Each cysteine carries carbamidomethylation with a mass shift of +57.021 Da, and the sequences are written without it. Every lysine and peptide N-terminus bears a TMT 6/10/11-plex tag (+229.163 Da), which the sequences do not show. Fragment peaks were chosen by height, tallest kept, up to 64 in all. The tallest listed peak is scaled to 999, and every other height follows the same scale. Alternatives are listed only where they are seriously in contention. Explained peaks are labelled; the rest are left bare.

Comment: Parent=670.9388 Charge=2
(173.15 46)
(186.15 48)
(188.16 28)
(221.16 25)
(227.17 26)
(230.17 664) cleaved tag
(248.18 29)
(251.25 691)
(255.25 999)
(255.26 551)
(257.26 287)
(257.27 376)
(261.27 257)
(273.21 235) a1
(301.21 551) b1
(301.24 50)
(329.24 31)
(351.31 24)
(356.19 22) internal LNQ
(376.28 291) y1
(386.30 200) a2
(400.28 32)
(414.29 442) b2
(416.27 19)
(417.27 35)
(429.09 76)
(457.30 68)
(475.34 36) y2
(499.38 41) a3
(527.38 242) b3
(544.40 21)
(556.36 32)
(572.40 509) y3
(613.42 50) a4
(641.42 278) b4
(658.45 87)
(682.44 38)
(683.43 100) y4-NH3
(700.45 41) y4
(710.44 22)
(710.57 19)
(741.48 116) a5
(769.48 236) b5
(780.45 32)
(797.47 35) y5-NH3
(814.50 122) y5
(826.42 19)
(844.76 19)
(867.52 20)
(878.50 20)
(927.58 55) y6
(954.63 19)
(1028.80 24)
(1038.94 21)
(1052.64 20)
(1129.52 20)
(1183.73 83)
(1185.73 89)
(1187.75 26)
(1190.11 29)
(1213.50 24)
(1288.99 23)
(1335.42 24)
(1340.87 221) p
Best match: AILNQPVK (confidence 0.99)
Chemical formula: C56[13C]8H111N13[15N]2O15 | Error: +2.8 ppm | Explained intensity: 50% | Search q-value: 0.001 | Observed mass: 1339.863 Da | Residues the ladder does not order: none

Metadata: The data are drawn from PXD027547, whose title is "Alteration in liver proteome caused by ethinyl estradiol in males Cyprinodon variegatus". The analysed material came from Cyprinodon variegatus. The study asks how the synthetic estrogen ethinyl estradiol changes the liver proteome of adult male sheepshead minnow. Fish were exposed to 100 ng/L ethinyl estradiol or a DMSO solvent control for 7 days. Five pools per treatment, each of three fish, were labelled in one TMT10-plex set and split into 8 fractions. The sample: run type: fraction series; material: liver; sex: male; TMT mix: 5 ethinyl estradiol 100 ng/L pools and 5 solvent control (DMSO) pools; time: 7 days exposure. Protease: trypsin. Instrument for these spectra: LTQ Orbitrap Elite.